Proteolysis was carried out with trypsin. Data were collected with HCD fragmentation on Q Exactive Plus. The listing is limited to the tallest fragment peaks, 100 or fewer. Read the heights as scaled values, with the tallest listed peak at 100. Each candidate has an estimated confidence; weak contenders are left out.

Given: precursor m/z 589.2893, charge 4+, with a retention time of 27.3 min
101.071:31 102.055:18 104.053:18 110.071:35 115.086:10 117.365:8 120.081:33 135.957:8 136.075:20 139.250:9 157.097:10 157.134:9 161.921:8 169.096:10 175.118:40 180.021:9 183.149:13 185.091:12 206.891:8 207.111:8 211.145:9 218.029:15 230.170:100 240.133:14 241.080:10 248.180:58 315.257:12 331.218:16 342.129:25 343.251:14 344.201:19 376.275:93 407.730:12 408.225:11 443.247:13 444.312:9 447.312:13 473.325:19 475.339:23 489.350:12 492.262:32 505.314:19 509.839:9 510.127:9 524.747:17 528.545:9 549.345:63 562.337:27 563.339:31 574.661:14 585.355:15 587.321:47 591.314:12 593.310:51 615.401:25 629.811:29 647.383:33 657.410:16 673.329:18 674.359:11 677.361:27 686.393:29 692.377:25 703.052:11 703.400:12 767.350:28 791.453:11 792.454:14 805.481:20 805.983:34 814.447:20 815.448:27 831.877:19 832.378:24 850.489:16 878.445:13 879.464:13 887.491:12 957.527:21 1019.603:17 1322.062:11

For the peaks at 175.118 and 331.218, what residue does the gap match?
The two peaks differ by 156.100; this matches arginine (R), residue mass 156.101.

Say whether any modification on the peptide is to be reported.
Yes, as follows: a TMT 6/10/11-plex tag on the N-terminus.

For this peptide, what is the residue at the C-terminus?
Arginine, written R.

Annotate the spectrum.
175.118 [y1+ +R] | 331.218 [y2+ +R] | 524.747 [y8++] | 629.811 [y10++ +PL] | 673.329 [y11++ +S] | 767.350 [y13++ +GM] | 831.877 [y14++ +E] | 492.262 [b2+ +[+229.1629]-FD] | 593.310 [b3+ +T] | 692.377 [b4+ +V] | 878.445 [b6+ +EG] | 101.071 [imm(Q)] | 102.055 [imm(E)] | 104.053 [imm(M)] | 120.081 [imm(F)] | 230.170 [intact tag] | 832.378 [y14++ iso1]

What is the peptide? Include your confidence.
[+229.1629]-FDTVEGMSPLAQMEEERR
Match probability: 99%
Next best: -

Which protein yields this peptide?
Septin-7 (SEPTIN7, A0A8V0Z8E7), residues 404 to 421.